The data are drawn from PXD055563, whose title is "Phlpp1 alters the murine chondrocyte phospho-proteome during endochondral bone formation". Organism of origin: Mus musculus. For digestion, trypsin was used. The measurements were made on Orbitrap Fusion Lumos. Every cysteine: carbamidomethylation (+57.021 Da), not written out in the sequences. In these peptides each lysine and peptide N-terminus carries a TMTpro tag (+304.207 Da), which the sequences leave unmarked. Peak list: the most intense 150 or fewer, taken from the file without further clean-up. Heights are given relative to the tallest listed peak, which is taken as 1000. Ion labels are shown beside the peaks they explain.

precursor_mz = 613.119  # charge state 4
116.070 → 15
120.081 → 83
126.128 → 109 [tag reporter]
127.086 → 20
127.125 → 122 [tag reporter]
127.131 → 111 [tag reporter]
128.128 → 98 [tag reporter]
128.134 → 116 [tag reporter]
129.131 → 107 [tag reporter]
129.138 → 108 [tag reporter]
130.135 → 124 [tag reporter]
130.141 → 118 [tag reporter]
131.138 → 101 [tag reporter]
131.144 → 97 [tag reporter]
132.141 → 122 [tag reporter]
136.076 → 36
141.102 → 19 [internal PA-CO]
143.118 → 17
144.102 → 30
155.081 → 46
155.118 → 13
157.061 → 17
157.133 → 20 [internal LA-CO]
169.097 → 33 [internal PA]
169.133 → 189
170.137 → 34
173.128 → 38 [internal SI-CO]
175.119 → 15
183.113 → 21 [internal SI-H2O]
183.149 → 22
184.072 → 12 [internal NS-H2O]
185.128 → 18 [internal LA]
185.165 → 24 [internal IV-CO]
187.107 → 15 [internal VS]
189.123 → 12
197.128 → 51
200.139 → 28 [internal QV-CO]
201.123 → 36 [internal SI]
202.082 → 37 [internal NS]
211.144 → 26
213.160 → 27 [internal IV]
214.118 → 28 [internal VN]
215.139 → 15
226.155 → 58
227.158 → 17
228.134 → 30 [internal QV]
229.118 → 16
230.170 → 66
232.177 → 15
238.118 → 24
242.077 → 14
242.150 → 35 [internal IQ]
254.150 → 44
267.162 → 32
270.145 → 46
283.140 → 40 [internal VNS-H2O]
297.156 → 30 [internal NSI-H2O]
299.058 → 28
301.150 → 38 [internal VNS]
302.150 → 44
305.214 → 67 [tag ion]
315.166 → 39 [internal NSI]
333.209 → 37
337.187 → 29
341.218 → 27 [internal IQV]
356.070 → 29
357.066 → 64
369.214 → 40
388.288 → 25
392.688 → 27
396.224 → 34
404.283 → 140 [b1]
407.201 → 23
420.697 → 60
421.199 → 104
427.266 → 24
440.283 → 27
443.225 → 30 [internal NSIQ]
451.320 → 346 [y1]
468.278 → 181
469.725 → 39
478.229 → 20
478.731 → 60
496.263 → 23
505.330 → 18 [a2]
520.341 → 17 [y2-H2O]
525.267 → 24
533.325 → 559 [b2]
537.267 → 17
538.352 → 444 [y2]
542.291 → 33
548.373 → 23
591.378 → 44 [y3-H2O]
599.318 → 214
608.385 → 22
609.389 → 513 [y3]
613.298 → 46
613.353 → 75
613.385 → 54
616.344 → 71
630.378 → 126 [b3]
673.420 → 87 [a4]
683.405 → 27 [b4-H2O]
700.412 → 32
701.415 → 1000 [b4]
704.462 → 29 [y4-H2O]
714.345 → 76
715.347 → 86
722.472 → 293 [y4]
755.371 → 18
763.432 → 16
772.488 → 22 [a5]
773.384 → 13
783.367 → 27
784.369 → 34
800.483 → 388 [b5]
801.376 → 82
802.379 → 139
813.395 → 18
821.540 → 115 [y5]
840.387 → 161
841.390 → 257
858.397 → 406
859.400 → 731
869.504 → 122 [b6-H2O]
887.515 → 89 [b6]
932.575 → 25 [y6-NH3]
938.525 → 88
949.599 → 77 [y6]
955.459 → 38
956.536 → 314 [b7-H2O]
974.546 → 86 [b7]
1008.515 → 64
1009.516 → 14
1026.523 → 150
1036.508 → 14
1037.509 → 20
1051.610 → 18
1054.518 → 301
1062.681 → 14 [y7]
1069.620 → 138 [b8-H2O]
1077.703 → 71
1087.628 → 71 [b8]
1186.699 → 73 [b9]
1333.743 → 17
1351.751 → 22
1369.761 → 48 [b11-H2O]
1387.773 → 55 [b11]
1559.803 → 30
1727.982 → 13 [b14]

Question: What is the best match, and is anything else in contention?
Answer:
#1 VEPAVSSIVNSIQVLASK [99%]

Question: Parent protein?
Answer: Ribosome-binding protein 1 (Rrbp1, Q99PL5), residues 149 to 166.

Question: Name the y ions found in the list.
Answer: y1, y2, y3, y4, y5, y6 and y7.

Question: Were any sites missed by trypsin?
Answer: Count: 0.